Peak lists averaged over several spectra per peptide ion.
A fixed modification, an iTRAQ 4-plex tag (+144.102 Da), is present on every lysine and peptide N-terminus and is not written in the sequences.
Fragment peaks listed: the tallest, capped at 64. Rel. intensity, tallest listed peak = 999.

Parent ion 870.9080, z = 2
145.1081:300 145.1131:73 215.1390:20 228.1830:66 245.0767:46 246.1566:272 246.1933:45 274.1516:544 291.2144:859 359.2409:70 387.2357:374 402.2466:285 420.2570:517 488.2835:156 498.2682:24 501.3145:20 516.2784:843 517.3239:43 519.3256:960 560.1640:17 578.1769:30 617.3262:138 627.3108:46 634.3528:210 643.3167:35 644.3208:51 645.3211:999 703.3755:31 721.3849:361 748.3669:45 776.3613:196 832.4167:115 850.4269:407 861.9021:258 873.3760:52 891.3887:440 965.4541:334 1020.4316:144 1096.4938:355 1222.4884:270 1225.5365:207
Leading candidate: ELEEMDESDVEK
Probability: 99%
Elemental formula: C66[13C]6H117N15[15N]2O30S
Bonds covered: 11 of 11
Stretches of unproven order: none
What each peak is: 145.1081 -> intact tag, 245.0767 -> internal-DE, 246.1566 -> a1, 274.1516 -> b1, 291.2144 -> y1, 359.2409 -> a2, 387.2357 -> b2, 402.2466 -> y2-H2O, 420.2570 -> y2, 488.2835 -> a3, 498.2682 -> b3-H2O, 501.3145 -> y3-H2O, 516.2784 -> b3, 519.3256 -> y3, 617.3262 -> y4-NH3, 627.3108 -> b4-H2O, 634.3528 -> y4, 645.3211 -> b4, 703.3755 -> y5-H2O, 721.3849 -> y5, 748.3669 -> a5, 776.3613 -> b5, 832.4167 -> y6-H2O, 850.4269 -> y6, 861.9021 -> precursor-H2O++, 873.3760 -> b6-H2O, 891.3887 -> b6, 965.4541 -> y7, 1020.4316 -> b7, 1096.4938 -> y8, 1222.4884 -> b9, 1225.5365 -> y9

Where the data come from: The sample is from Plasmodium falciparum. The spectra were recorded with HCD fragmentation.